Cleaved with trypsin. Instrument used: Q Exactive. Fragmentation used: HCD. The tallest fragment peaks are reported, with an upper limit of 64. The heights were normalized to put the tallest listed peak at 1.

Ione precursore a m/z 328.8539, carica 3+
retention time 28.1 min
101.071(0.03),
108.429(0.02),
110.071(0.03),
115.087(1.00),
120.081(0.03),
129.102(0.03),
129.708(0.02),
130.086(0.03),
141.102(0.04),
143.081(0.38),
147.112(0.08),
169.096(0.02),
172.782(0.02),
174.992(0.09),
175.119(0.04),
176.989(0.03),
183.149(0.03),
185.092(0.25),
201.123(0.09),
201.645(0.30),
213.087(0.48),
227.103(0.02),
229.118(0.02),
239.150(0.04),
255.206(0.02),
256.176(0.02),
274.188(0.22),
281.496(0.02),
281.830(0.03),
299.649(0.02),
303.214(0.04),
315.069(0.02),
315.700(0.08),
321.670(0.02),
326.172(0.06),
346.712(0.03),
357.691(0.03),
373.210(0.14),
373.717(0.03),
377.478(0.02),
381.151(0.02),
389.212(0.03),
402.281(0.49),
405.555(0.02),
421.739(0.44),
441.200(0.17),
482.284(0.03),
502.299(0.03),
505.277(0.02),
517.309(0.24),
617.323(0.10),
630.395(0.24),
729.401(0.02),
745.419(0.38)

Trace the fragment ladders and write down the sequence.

For precursor m/z 328.8539 and charge 3+: neutral mass 983.540 Da.

The y series goes from the C-terminus, and its starting value is water plus a proton (19.018):
y1 147.112: +128.094 = K
y2 303.214: +156.102 = R
y3 402.281: +99.067 = V
y4 517.309: +115.028 = D
y5 630.395: +113.086 = L/I
y6 745.419: +115.024 = D
From the final y ion to the full peptide (MH+): 239.13 = an unassigned stretch

These steps get as far as [239.13 Da]DLDVRK, leaving the gaps open. Each L may be isoleucine.

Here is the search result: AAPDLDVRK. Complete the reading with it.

The gap of 239.13 is AAP, calculated 239.127.
Its calculated mass is 983.540 Da, and the precursor gives 983.540.

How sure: firm, 99%
Matched peaks: a2 = 115.09, y1-H2O = 129.10, y1-NH3 = 130.09, int(AP-CO) = 141.10, b2 = 143.08, y1 = 147.11, int(AP) = 169.10, int(PD-CO) = 185.09, int(DL-CO) = 201.12, y3^2+ = 201.65, int(PD) = 213.09, int(DL) = 229.12, int(VR) = 256.18, y7^3+ = 281.50, y2 = 303.21, y5^2+ = 315.70, int(PDL) = 326.17, y6^2+ = 373.21, y3 = 402.28, y7^2+ = 421.74, int(PDLD) = 441.20, y4 = 517.31, y5 = 630.40, y6 = 745.42